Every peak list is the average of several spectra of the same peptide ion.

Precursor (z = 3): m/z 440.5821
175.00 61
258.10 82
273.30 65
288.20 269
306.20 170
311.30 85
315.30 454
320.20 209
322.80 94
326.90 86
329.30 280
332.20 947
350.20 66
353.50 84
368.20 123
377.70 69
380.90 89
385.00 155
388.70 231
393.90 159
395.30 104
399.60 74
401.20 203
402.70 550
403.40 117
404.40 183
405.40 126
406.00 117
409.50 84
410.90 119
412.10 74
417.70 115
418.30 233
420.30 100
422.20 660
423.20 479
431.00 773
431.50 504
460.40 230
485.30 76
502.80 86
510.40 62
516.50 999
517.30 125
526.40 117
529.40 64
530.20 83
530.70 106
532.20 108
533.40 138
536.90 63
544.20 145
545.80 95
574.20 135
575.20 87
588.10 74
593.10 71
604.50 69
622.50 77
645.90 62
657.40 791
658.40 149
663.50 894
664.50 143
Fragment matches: y1 at 175.00, y2 at 288.20, y3 at 401.20, y4 at 516.50, y5 at 663.50, y5 2+ at 332.20, y6 2+ at 388.70, b3 at 273.30, b6 at 544.20, b7 at 657.40, b7 2+ at 329.30, b8 2+ at 402.70, b9 2+ at 460.40, b7 isotope at 658.40, y5 isotope at 664.50
Putative peptide: GSKPSSIFDIIR, probability 0.99
PTMs: none; Chemical formula: C59H98N16O18; Calculated mass: 1318.7245 Da; Explained intensity: 44%; Cleavages seen: 7 of 11; Protein: Probable glutamate 5-kinase (SPAC17H9.13c, O13810); Location: 243-254; Order taken from the database: G1-K3, P4-S6

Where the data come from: Source species: Schizosaccharomyces pombe. Spectra were acquired by CID fragmentation. Fragment masses are of low resolution, good to about 0.5 m/z.